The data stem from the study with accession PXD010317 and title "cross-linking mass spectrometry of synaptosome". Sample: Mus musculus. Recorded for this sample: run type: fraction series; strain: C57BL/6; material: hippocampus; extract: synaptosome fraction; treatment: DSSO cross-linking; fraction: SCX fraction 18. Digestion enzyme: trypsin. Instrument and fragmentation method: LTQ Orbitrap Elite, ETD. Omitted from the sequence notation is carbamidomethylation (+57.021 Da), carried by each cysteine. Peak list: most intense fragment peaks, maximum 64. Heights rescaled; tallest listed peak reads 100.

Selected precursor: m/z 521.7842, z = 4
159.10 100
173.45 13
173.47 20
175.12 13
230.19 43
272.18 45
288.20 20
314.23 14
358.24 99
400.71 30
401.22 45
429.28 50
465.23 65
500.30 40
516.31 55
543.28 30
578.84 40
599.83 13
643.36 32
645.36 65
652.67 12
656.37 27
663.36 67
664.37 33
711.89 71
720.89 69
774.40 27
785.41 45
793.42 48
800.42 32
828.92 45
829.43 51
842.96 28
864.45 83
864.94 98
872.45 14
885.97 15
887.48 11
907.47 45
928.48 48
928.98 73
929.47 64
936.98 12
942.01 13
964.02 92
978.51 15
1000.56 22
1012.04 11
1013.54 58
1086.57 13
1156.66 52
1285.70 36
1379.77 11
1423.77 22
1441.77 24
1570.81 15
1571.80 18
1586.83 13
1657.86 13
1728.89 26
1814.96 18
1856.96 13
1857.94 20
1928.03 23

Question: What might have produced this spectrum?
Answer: LVQASEELLREHYVELR
Assignment confidence: confident, 99%

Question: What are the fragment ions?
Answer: y1 = 175.12, y2 = 288.20, z1 = 159.10, z2 = 272.18, z3 = 401.22, z4 = 500.30, z5 = 663.36, z6 = 800.42, z6 2+ = 400.71, z7 = 929.47, z7 2+ = 465.23, z8 2+ = 543.28, z9 2+ = 599.83, z10 2+ = 656.37, z11 2+ = 720.89, z12 2+ = 785.41, z13 2+ = 828.92, z14 2+ = 864.45, z15 2+ = 928.48, c2 = 230.19, c3 = 358.24, c4 = 429.28, c5 = 516.31, c6 = 645.36, c7 = 774.40, c8 = 887.48, c9 = 1000.56, c10 = 1156.66, c10 2+ = 578.84, c11 = 1285.70, c11 2+ = 643.36, c12 2+ = 711.89, c13 2+ = 793.42, c14 2+ = 842.96, c15 2+ = 907.47, c16 2+ = 964.02, z5+H = 664.37, z8+H = 1086.57, z12+H = 1570.81, z13+H = 1657.86, z14+H = 1728.89, z15+H = 1856.96, z13 2+ isotope = 829.43, z14 2+ isotope = 864.94, z15 2+ isotope = 928.98, z12+H isotope = 1571.80

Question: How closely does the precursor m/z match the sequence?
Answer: The calculated m/z is 521.7838, so the error is +0.7 ppm.

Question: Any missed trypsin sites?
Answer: 1: after R10.

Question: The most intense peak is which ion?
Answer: m/z 159.10 is z1: the last residue (R), charge 1+.

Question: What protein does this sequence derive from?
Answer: Nucleoside diphosphate kinase 3 (Nme3, Q9WV85), residues 57 to 73 (not unique: other genes encoding it, 1).